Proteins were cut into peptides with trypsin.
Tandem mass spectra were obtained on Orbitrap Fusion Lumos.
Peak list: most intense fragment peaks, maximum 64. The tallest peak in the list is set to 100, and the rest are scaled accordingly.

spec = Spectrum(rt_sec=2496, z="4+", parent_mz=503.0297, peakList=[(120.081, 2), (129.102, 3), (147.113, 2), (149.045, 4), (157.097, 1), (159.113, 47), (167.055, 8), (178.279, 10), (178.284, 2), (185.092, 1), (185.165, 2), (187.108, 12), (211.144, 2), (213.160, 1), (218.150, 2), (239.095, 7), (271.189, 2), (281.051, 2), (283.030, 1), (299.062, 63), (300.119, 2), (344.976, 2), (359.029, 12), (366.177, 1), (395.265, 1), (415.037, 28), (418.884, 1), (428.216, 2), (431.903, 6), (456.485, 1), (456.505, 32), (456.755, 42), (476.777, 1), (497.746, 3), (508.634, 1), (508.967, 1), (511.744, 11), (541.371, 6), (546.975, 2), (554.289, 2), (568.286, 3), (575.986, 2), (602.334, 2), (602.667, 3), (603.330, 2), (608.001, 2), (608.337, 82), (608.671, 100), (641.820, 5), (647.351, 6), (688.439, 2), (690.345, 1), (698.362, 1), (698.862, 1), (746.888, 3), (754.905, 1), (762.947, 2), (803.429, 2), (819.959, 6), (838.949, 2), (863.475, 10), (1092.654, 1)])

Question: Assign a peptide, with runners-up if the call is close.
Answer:
#1 SVPSDFQRPGHIFPLIAK: near certain, 99%

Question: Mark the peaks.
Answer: y1 at 147.113; y2 at 218.150; y5 at 541.371; y5 2+ at 271.189; y6 at 688.439; y10 at 1092.654; y13 3+ at 508.634; y14 2+ at 819.959; y14 3+ at 546.975; y15 2+ at 863.475; y15 3+ at 575.986; y16 3+ at 608.337; y16 4+ at 456.505; b2 at 187.108; y1-H2O at 129.102; a2 at 159.113; int. PSD at 300.119; int. PLIA at 395.265; imm. F at 120.081; y16 4+ isotope at 456.755; y13 3+ isotope at 508.967; y16 3+ isotope at 608.671